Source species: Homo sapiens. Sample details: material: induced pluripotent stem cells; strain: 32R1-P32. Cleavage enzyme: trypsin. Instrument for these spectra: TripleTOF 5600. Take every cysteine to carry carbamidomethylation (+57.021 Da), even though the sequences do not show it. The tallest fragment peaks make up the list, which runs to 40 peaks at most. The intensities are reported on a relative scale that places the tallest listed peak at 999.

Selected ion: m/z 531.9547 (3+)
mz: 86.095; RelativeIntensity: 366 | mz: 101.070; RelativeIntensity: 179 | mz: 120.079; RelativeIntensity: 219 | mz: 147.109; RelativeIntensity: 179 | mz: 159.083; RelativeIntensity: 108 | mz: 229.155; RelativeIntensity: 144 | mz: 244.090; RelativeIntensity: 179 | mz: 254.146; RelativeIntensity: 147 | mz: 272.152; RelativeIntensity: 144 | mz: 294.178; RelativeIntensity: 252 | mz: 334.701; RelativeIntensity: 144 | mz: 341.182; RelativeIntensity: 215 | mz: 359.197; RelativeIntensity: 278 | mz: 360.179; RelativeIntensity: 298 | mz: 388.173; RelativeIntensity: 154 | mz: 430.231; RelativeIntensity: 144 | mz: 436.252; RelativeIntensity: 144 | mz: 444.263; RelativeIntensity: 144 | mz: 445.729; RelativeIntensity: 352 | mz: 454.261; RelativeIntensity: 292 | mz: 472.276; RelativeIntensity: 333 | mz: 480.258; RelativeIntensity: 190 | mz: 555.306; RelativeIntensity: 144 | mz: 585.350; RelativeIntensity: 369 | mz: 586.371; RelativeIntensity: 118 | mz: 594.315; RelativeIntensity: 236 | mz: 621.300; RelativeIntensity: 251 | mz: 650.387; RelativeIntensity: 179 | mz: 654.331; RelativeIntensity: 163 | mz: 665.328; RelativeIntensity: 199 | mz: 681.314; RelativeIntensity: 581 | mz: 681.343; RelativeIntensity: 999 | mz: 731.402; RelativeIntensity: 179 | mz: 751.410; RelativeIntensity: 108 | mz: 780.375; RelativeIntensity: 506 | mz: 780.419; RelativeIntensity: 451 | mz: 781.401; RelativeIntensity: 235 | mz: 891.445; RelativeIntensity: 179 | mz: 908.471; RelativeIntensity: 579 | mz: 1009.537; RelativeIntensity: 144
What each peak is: 681.343 [y5] | 908.471 [y7] | 780.419 [y6] | 585.350 [b6] | 86.095 [immonium L/I] | 445.729 [y7-H2O 2+] | 472.276 [b5] | 454.261 [b5-H2O] | 359.197 [int TGLS] | 294.178 [y2] | 594.315 [y4] | 120.079 [immonium F] | 480.258 [y3] | 891.445 [y7-NH3] | 254.146 [b3-H2O] | 430.231 [int SLTQ]
Match: ITGLSLTQVSNWFK (low, 50%); alternatively LTGLSLTQVSNWFK (low, 50%)
Mass alone cannot separate the I and L versions.
Precursor neutral mass: 1592.842 Da